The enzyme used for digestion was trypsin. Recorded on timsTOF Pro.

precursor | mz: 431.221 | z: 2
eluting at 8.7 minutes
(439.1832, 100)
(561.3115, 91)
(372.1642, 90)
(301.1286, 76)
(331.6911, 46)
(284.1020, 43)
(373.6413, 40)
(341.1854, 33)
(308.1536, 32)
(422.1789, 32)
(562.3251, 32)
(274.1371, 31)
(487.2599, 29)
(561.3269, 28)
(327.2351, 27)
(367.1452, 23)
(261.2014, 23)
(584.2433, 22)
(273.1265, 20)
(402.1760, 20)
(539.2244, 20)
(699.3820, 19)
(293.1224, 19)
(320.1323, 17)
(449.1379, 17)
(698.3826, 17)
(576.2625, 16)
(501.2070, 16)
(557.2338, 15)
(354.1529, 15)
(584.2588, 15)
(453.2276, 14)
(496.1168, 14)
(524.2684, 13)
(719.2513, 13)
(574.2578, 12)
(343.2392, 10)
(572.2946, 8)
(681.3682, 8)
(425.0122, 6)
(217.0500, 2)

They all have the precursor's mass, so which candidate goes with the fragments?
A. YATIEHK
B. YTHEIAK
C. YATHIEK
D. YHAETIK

Option D. The matched b and y ions number 1 for A, 2 for B, 1 for C and 5 for D.

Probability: 95%
Fragment assignments:
- b2, 301.1286
- y6-NH3++, 341.1854
- b3-H2O, 354.1529
- b3, 372.1642
- b4, 501.2070
- y5, 561.3269
- b5-H2O, 584.2433
- y6, 698.3826